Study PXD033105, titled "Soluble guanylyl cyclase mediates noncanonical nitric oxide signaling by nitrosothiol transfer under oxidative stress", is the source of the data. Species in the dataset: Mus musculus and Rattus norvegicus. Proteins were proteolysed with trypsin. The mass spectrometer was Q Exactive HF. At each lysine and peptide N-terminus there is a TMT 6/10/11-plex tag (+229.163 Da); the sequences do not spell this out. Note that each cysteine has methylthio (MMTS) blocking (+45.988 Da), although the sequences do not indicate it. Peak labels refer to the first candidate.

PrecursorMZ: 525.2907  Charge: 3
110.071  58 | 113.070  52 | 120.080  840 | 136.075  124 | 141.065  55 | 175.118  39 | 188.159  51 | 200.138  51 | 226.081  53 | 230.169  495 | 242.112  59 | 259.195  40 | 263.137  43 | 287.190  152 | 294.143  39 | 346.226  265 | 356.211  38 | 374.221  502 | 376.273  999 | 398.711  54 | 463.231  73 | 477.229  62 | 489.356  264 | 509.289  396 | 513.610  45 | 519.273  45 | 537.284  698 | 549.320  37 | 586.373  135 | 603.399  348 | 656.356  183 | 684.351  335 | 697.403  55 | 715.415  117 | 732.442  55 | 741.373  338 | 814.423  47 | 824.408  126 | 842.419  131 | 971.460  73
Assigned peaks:
- 376.273: y1 +K
- 489.356: y2 +L
- 603.399: y3 +N
- 732.442: y4 +E
- 287.190: b1 +G
- 374.221: b2 +S
- 537.284: b3 +Y
- 684.351: b4 +F
- 741.373: b5 +G
- 842.419: b6 +T
- 971.460: b7 +E
- 586.373: y3-NH3
- 715.415: y4-NH3
- 356.211: b2-H2O
- 519.273: b3-H2O
- 824.408: b6-H2O
- 259.195: a1
- 346.226: a2
- 509.289: a3
- 656.356: a4
- 814.423: a6
- 120.080: F immonium
- 136.075: Y immonium
- 230.169: cleaved tag
Leading candidate: GSYFGTENLK - 99%
Monoisotopic mass: 1572.8554 Da; Matched intensity: 89%; Backbone bonds with an ion: 9 of 9